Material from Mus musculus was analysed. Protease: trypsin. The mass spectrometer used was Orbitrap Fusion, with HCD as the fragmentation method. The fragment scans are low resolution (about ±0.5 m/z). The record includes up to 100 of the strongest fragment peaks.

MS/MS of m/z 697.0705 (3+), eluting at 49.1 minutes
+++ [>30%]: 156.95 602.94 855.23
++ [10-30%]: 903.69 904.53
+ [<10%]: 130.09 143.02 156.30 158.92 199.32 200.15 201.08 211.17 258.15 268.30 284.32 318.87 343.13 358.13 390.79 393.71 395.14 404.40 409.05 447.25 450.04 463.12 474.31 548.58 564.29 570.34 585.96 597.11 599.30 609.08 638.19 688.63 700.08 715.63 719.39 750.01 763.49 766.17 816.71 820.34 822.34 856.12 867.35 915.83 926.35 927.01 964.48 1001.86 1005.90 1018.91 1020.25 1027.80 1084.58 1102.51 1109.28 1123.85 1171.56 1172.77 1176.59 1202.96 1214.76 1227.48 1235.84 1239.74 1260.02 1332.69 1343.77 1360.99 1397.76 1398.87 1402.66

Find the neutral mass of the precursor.
It comes to 2088.190 Da, via (m/z − 1.00728) × 3.

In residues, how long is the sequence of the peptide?
19 residues long.

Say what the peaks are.
130.09 (y1-NH3), 258.15 (y2-NH3), 284.32 (b3), 474.31 (y4), 597.11 (y16-H2O^3 or y16-NH3^3), 602.94 (y16^3), 715.63 (y6), 750.01 (y13^2), 855.23 (y15^2), 903.69 (y16^2), 1171.56 (y10), 1397.76 (y12), 1398.87 (y12 isotope)

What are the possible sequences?
LGLPPLTPEQQEALQKAKK [almost certain]

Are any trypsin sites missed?
Count: 2. Location: after K16 and K18.